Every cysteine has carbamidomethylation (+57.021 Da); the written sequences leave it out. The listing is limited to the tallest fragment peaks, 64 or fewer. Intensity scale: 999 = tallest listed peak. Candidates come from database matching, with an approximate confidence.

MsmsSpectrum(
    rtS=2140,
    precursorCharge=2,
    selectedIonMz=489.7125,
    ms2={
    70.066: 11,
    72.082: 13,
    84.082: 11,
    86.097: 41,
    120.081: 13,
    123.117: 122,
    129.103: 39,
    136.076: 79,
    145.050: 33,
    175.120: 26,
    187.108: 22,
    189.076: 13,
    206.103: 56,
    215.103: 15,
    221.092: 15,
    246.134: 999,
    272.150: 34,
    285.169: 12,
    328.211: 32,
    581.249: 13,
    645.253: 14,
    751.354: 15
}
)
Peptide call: YGLYM(ox)CR
Probability correct: 90%
Other candidates: -
PTMs: oxidation on M5; Monoisotopic mass: 977.4099 Da; Precursor mass error: +0.5 ppm; Matched intensity: 12%; Backbone bonds with an ion: 3 of 6; Protein: Similar to ribosomal protein S29 (Esi_0134_0071, D7FJK2); Position in protein: 76-82; Taxon: Ectocarpus siliculosus; Neutral mass: 977.410 Da; Order not shown by the fragments: Y1-G2, Y4-C6
Interpreted peaks: immonium L/I = 86.097, immonium Y = 136.076, y1 = 175.120, b2 = 221.092, y4-CH4SO = 581.249, y4 = 645.253, y6-CH4SO = 751.354

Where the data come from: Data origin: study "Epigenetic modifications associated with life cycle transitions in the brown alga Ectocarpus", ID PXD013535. The sample analysed here came from Ectocarpus siliculosus. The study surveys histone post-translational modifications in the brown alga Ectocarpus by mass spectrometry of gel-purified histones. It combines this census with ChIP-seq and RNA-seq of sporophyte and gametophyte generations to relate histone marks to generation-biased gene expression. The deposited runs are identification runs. The protease here was trypsin. Fragment spectra were generated by HCD and measured on Q Exactive HF-X.